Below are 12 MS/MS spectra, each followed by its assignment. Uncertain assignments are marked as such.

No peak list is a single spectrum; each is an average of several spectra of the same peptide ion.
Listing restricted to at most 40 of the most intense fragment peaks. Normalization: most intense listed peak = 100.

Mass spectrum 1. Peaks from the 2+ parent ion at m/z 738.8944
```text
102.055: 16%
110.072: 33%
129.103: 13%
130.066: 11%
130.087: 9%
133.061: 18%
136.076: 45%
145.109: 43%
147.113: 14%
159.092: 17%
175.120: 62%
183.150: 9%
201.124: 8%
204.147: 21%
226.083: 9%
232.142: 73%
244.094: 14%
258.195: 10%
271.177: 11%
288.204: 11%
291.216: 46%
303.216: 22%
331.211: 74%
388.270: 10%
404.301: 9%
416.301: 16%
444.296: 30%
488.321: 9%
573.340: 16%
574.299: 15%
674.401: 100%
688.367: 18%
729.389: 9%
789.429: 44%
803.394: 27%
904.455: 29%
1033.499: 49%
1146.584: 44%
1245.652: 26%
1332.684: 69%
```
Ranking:
1. (itraq4)-SVIEDDWSLIR (99%)
Calculated monoisotopic mass: 1475.7742 Da
Interpreted peaks:
  102.055 immonium E
  145.109 tag ion
  159.092 immonium W
  175.120 y1
  201.124 int(SL)
  204.147 a1
  232.142 b1
  271.177 y2-NH3
  288.204 y2
  303.216 a2
  331.211 b2
  416.301 a3
  444.296 b3
  488.321 y4
  573.340 b4
  674.401 y5
  688.367 b5
  789.429 y6
  803.394 b6
  904.455 y7
  1033.499 y8
  1146.584 y9
  1245.652 y10

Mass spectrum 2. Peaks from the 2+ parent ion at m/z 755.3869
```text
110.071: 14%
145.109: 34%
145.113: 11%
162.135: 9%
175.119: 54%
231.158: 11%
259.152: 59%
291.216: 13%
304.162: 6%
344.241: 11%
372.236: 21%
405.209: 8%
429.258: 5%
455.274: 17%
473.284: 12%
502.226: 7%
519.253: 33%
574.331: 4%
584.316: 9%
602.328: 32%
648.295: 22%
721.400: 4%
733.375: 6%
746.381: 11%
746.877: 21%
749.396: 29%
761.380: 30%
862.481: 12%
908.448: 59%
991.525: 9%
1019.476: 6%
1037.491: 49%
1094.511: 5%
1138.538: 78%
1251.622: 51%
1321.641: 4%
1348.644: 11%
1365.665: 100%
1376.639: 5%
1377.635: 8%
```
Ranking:
1. (itraq4)-NLTEFLENTER (99%)
Calculated monoisotopic mass: 1508.7593 Da
Interpreted peaks:
  145.109 tag ion
  175.119 y1
  231.158 a1
  259.152 b1
  304.162 y2
  344.241 a2
  372.236 b2
  405.209 y3
  455.274 b3-H2O
  473.284 b3
  502.226 y4-NH3
  519.253 y4
  574.331 a4
  584.316 b4-H2O
  602.328 b4
  648.295 y5
  721.400 a5
  746.381 parent-H2O²⁺
  746.877 parent-NH3²⁺
  749.396 b5
  761.380 y6
  862.481 b6
  908.448 y7
  991.525 b7
  1019.476 y8-H2O
  1037.491 y8
  1138.538 y9
  1251.622 y10

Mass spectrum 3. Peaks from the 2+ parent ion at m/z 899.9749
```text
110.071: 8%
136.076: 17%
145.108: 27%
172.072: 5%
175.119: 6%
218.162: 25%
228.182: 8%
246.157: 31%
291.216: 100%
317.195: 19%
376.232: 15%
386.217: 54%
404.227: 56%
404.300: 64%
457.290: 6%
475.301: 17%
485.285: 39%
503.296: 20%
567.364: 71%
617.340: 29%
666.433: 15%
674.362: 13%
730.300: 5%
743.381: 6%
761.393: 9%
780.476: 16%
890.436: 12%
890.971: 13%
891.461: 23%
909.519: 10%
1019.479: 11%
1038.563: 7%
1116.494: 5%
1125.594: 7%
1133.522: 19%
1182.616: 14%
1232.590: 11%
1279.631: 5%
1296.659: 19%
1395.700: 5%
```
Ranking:
1. (itraq4)-TASVNGSEENVYLK(itraq4) (99%)
Calculated monoisotopic mass: 1797.9352 Da
Interpreted peaks:
  136.076 immonium Y
  145.108 tag ion
  172.072 int(NG)
  218.162 a1
  246.157 b1
  291.216 y1
  317.195 b2
  376.232 a3
  386.217 b3-H2O
  404.227 b3
  404.300 y2
  475.301 a4
  485.285 b4-H2O
  503.296 b4
  567.364 y3
  617.340 b5
  666.433 y4
  674.362 b6
  743.381 b7-H2O
  761.393 b7
  780.476 y5
  890.436 b8
  890.971 parent-H2O²⁺
  891.461 parent-NH3²⁺
  909.519 y6
  1019.479 b9
  1038.563 y7
  1116.494 b10-NH3
  1125.594 y8
  1133.522 b10
  1182.616 y9
  1232.590 b11
  1279.631 y10-NH3
  1296.659 y10

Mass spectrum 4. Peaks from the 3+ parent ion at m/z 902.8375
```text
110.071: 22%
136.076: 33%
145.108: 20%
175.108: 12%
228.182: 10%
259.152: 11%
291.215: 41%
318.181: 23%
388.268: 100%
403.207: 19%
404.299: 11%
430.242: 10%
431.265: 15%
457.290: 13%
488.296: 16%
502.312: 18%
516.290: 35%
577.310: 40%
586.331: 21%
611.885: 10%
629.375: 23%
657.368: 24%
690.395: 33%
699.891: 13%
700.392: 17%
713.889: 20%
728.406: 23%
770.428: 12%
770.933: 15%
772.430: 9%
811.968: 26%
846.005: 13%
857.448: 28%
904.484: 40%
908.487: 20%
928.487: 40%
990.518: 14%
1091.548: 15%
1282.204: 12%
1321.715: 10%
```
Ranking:
1. (itraq4)-NSGIIWSDK(itraq4)HLFEYLLNPK(itraq4) (99%)
Calculated monoisotopic mass: 2705.4906 Da
Interpreted peaks:
  110.071 immonium H
  136.076 immonium Y
  145.108 tag ion
  259.152 b1
  291.215 y1
  388.268 y2
  403.207 b3
  488.296 a4
  502.312 y3
  516.290 b4
  629.375 b5
  700.392 y10-H2O²⁺
  713.889 b10²⁺
  770.428 b11²⁺
  770.933 b11²⁺ iso1
  908.487 b13²⁺

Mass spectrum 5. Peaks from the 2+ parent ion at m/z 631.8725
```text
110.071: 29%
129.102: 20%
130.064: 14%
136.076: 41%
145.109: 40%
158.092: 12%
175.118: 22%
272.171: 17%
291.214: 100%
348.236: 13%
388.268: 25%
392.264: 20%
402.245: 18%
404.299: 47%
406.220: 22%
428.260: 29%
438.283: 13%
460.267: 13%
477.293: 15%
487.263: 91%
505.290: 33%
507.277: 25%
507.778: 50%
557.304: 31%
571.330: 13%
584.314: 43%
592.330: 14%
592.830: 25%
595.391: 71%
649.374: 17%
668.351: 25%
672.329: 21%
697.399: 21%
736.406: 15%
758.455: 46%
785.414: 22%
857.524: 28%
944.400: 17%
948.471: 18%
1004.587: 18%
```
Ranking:
1. (itraq4)-NFVYPLIPR (99%)
Calculated monoisotopic mass: 1261.7305 Da
Interpreted peaks:
  136.076 immonium Y
  145.109 tag ion
  158.092 y1-NH3
  175.118 y1
  272.171 y2
  406.220 b2
  477.293 a3
  505.290 b3
  595.391 y5
  668.351 b4
  758.455 y6
  857.524 y7
  1004.587 y8

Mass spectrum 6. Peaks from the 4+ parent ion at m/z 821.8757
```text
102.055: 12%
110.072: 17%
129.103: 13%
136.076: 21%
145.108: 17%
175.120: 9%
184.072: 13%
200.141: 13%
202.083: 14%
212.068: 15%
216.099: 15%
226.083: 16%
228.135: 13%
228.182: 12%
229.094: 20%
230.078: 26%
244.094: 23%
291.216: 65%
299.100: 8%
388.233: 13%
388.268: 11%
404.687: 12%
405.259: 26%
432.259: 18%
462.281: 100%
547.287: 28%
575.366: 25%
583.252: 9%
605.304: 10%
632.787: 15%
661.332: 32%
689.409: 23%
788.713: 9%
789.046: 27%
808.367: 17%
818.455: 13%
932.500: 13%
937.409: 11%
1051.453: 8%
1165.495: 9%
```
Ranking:
1. (itraq4)-STVDNM(ox)ENNVNDSNLNESNTNENIGNK(itraq4) (99%)
Calculated monoisotopic mass: 3283.4739 Da
Interpreted peaks:
  102.055 immonium E
  145.108 tag ion
  184.072 int(SN-H2O)
  200.141 int(NL-CO)
  202.083 int(SN)
  216.099 int(NT)
  226.083 int(EN-H2O)
  228.135 int(NL)
  229.094 int(NN)
  230.078 int(DN)
  244.094 int(EN)
  291.216 y1
  388.233 y2-NH3
  405.259 y2
  432.259 b3
  462.281 y3
  547.287 b4
  575.366 y4
  661.332 b5
  689.409 y5
  808.367 b6
  818.455 y6
  932.500 y7
  937.409 b7
  1051.453 b8
  1165.495 b9

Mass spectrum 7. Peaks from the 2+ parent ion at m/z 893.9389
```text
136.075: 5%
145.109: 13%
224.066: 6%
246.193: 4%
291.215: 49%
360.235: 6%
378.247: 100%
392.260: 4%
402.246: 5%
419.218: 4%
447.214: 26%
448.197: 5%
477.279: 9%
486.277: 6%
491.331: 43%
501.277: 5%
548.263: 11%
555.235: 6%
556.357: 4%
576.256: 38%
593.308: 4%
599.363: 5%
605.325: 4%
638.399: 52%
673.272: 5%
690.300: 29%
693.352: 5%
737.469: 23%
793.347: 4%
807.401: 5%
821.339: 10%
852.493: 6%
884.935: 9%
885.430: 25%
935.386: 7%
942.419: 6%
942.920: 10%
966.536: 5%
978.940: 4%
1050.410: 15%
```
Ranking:
1. (itraq4)-MGNENMNDVFISK(itraq4) (99%)
Calculated monoisotopic mass: 1785.8633 Da
Interpreted peaks:
  145.109 tag ion
  291.215 y1
  360.235 y2-H2O
  378.247 y2
  419.218 a3
  447.214 b3
  491.331 y3
  548.263 a4
  576.256 b4
  638.399 y4
  673.272 b5-NH3
  690.300 b5
  737.469 y5
  793.347 a6
  821.339 b6
  852.493 y6
  884.935 parent-H2O²⁺
  885.430 parent-NH3²⁺
  935.386 b7
  966.536 y7
  1050.410 b8

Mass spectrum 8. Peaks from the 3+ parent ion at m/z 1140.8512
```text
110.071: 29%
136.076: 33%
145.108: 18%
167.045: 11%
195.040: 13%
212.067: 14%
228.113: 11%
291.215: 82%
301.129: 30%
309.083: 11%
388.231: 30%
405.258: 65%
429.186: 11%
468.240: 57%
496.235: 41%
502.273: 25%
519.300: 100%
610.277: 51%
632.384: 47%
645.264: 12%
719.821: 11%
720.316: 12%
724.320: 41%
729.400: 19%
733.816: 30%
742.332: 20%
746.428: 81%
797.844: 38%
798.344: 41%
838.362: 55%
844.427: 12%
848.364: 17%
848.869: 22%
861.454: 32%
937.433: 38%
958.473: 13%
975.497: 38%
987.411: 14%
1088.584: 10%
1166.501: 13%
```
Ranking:
1. (itraq4)-MGYNNNVNDYHQTYDNSSALNDNLNNK(itraq4) (99%)
Calculated monoisotopic mass: 3419.5316 Da
Interpreted peaks:
  110.071 immonium H
  136.076 immonium Y
  145.108 tag ion
  291.215 y1
  301.129 int(YH)
  388.231 y2-NH3
  405.258 y2
  429.186 int(YHQ)
  468.240 a3
  496.235 b3
  502.273 y3-NH3
  519.300 y3
  610.277 b4
  632.384 y4
  724.320 b5
  729.400 y5-NH3
  733.816 b11²⁺
  746.428 y5
  797.844 b12²⁺
  798.344 b12²⁺ iso1
  838.362 b6
  844.427 y6-NH3
  848.364 b13²⁺
  848.869 b13²⁺ iso1
  861.454 y6
  937.433 b7
  958.473 y7-NH3
  975.497 y7
  987.411 b15²⁺
  1088.584 y8
  1166.501 b9

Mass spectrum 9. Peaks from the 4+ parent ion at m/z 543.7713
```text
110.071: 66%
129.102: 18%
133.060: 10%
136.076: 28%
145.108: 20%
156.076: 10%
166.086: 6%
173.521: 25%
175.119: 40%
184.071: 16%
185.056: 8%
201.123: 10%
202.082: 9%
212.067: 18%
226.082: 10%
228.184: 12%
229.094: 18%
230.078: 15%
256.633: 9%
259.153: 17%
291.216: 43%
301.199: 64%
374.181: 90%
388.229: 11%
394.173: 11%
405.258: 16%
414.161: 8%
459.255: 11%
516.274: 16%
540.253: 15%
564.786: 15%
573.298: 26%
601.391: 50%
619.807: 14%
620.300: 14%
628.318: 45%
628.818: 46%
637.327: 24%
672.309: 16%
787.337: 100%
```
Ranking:
1. (itraq4)-NDPSNDIQNNSNNGPK(itraq4)R (90%)
Calculated monoisotopic mass: 2171.0559 Da
Interpreted peaks:
  145.108 tag ion
  175.119 y1
  184.071 int(SN-H2O)
  202.082 int(SN)
  229.094 int(NN)
  230.078 int(ND)
  259.153 b1
  301.199 y4²⁺
  374.181 b2
  414.161 int(DPSN)
  540.253 b4-H2O
  601.391 y4
  628.318 y10-NH3²⁺
  628.818 y10-NH3²⁺ iso1
  672.309 b5
  787.337 b6

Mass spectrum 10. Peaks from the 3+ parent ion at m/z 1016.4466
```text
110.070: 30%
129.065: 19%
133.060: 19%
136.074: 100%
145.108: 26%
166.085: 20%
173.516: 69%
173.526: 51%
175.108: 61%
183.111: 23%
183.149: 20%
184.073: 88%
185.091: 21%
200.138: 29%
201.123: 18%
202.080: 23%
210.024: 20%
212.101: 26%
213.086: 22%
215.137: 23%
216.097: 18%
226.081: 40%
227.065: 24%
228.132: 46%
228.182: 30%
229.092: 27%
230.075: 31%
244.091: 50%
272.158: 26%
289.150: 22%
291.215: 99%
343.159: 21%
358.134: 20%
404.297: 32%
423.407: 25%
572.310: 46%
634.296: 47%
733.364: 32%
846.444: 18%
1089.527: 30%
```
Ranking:
1. (itraq4)-NIM(ox)DVLNEFS(ph)SSNGM(ox)NENFDELK(itraq4) (35%)
2. (itraq4)-NIM(ox)DVLNEFSS(ph)SNGM(ox)NENFDELK(itraq4) (30%)
3. (itraq4)-NIM(ox)DVLNEFSSS(ph)NGM(ox)NENFDELK(itraq4) (25%)
Interpreted peaks, taking the likeliest candidate:
  145.108 tag ion
  291.215 y1
  404.297 y2
  634.296 b4
  733.364 b5
  846.444 b6
  1089.527 b8

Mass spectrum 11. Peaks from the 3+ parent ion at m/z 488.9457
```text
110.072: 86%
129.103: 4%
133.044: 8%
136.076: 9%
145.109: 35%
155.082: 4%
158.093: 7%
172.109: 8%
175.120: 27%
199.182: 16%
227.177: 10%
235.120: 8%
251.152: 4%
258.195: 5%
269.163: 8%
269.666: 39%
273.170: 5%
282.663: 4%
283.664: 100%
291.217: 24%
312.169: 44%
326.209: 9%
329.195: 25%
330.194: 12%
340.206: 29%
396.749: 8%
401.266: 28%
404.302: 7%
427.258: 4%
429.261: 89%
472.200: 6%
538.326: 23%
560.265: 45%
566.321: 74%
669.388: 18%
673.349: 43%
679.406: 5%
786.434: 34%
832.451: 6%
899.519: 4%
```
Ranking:
1. (itraq4)-QGVHILIAC(cam)PGR (99%)
Calculated monoisotopic mass: 1463.8153 Da
Interpreted peaks:
  110.072 immonium H
  133.044 immonium C(cam)
  145.109 tag ion
  155.082 int(PG)
  158.093 y1-NH3
  175.120 y1
  199.182 int(IL-CO)
  227.177 int(IL)
  251.152 int(HI)
  273.170 b1
  283.664 b4²⁺
  329.195 y3
  330.194 b2
  340.206 b5²⁺
  396.749 b6²⁺
  401.266 a3
  429.261 b3
  472.200 y4-NH3
  538.326 a4
  560.265 y5
  566.321 b4
  673.349 y6
  679.406 b5
  786.434 y7
  899.519 y8

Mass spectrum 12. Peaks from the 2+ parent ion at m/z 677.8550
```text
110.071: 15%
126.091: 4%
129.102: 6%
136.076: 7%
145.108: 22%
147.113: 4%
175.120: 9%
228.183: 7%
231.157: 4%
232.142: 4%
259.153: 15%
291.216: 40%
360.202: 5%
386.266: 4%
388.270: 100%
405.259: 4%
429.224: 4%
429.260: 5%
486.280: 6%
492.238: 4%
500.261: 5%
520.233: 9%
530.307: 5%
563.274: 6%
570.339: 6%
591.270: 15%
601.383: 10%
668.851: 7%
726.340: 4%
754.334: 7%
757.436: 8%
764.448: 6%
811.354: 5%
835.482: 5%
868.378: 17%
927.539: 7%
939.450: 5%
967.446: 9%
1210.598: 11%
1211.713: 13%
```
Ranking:
1. (itraq4)-NTC(cam)AYGGVPK(itraq4) (99%)
Calculated monoisotopic mass: 1353.6955 Da
Interpreted peaks:
  136.076 immonium Y
  145.108 tag ion
  231.157 a1
  259.153 b1
  291.216 y1
  360.202 b2
  388.270 y2
  492.238 a3
  520.233 b3
  563.274 a4
  591.270 b4
  601.383 y5
  668.851 parent-H2O²⁺
  726.340 a5
  754.334 b5
  764.448 y6
  811.354 b6
  835.482 y7
  868.378 b7
  939.450 a8
  967.446 b8

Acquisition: Species of origin: Plasmodium falciparum. MS2 fragmentation method: HCD.